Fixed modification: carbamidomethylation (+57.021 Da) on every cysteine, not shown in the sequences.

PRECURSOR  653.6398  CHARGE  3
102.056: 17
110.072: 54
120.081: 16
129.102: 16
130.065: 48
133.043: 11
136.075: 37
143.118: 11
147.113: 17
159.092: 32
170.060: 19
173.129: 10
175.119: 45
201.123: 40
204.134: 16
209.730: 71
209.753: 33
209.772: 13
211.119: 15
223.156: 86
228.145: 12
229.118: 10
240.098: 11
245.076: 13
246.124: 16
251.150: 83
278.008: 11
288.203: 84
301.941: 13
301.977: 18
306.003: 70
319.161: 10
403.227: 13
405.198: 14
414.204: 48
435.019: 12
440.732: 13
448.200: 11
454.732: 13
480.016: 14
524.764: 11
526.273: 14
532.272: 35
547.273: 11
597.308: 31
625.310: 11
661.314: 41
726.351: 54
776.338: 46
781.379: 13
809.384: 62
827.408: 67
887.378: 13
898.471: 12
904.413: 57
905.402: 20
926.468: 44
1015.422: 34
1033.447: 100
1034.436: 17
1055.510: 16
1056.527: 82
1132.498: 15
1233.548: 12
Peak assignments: 175.119 y1 +R | 288.203 y2 +L | 403.227 y3 +D | 532.272 y4 +E | 661.314 y5 +E | 776.338 y6 +D | 1033.447 y8 +EQ | 1132.498 y9 +V | 1233.548 y10 +T | 228.145 b2 +AR | 526.273 b5 +PSN | 597.308 b6 +A | 726.351 b7 +E | 827.408 b8 +T | 414.204 b8^2+ | 926.468 b9 +V | 1055.510 b10 +E | 887.378 y7-NH3 | 1015.422 y8-H2O | 211.119 b2-NH3 | 809.384 b8-H2O | 405.198 b8-H2O^2+ | 454.732 b9-H2O^2+ | 898.471 a9 | 173.129 int(TV-CO) | 201.123 int(TV) | 229.118 int(VE) | 245.076 int(DE) | 102.056 E immonium
Match: ARPSNAETVEQDEEDLR [almost certain]
Mods: none
Elemental formula: C78H127N25O34
Monoisotopic mass: 1957.8977 Da
Intensity explained: 49%
Backbone bonds with an ion: 13 of 16
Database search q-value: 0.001
Cleavage: one end was not made by the enzyme

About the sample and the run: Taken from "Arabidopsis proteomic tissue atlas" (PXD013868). Organism: Arabidopsis thaliana. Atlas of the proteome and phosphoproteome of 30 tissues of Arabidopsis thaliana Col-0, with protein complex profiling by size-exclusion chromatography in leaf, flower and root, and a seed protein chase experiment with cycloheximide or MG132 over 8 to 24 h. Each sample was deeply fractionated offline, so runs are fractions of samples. Digest: trypsin. Fragment spectra were generated by HCD and measured on Q Exactive HF.